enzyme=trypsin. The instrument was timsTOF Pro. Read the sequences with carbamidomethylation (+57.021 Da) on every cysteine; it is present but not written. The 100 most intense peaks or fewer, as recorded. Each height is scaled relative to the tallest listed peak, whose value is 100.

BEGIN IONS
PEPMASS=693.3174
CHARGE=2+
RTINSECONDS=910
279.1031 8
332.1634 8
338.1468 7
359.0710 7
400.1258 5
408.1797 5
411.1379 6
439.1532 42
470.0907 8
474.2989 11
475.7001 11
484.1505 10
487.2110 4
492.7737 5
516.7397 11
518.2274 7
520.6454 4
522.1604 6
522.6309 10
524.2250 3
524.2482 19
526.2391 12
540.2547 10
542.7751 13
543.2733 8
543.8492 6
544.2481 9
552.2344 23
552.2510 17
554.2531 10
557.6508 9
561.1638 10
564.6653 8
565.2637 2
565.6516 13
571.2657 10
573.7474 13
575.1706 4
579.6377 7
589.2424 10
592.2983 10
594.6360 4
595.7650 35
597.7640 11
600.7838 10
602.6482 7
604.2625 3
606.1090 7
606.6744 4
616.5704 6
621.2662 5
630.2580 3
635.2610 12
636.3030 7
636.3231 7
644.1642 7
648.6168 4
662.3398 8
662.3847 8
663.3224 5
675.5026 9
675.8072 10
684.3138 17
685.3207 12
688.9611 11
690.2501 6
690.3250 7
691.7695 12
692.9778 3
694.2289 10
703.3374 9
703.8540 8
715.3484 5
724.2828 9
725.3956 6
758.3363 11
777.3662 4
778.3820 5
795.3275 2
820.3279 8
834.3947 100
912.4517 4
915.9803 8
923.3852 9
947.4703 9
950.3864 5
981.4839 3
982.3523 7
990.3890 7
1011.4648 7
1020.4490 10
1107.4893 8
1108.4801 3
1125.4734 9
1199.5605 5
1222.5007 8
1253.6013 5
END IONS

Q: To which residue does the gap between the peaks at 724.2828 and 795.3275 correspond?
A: The match is alanine (A): gap 71.0447, residue mass 71.0371.

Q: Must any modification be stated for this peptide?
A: No, there is none to report.

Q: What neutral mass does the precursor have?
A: Mass (neutral) 1384.620 Da, computed as (m/z − 1.00728) × 2.

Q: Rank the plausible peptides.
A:
#1 DADHIGDAATASNK	99%

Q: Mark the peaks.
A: 834.3947: y9, 439.1532: b4, 552.2344: b5, 684.3138: prec-H2O²⁺, 542.7751: y11²⁺, 947.4703: y10, 724.2828: b7, 1125.4734: b12, 1222.5007: b13-NH3, 543.2733: y11²⁺ M+1, 662.3398: y7, 1199.5605: y12, 777.3662: y8, 795.3275: b8

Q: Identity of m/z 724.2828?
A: The peak at m/z 724.2828 is the ion b7, which here means the first 7 residues (DADHIGD), charge 1+.

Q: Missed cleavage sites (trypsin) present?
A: None were missed.

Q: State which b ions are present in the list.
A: b4, b5, b7, b8 and b12.